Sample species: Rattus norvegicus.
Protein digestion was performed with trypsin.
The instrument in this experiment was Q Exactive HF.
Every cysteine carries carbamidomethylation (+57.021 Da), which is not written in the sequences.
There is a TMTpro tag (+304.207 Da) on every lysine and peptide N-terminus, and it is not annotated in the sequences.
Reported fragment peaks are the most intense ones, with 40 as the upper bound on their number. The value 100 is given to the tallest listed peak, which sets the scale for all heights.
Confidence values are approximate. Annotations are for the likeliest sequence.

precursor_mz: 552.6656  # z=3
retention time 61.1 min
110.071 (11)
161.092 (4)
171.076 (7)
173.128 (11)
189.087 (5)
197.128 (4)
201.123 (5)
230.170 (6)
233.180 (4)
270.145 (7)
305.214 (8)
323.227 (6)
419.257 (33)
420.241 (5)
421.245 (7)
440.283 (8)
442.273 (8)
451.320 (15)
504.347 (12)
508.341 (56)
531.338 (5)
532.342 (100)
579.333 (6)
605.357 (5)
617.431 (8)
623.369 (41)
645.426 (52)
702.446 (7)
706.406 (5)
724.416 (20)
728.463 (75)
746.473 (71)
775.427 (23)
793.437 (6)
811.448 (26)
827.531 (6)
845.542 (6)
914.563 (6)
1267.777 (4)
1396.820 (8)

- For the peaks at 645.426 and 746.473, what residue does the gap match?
  The gap comes to 101.047. The residue that fits is threonine (T), residue mass 101.048.

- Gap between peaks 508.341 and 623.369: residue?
  A gap of 115.028 fits aspartate (D), residue mass 115.027.

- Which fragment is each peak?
  - 161.092: ST-CO internal
- 171.076: ST-H2O internal
- 173.128: TV-CO internal
- 189.087: ST internal
- 201.123: TV internal
- 305.214: whole tag
- 419.257: b1
- 451.320: y1
- 504.347: a2
- 508.341: y2
- 532.342: b2
- 605.357: y3-H2O
- 617.431: a3
- 623.369: y3
- 645.426: b3
- 706.406: y4-H2O
- 724.416: y4
- 728.463: b4-H2O
- 746.473: b4
- 793.437: y5-H2O
- 811.448: y5
- 827.531: b5-H2O
- 845.542: b5
- 914.563: b6-H2O

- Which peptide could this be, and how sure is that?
  NLITVSTDGK [0.99]

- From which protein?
  Cytoplasmic dynein 1 intermediate chain 1 (Dync1i1, Q63100), residues 403 to 412 (not unique: other genes encoding it, 1).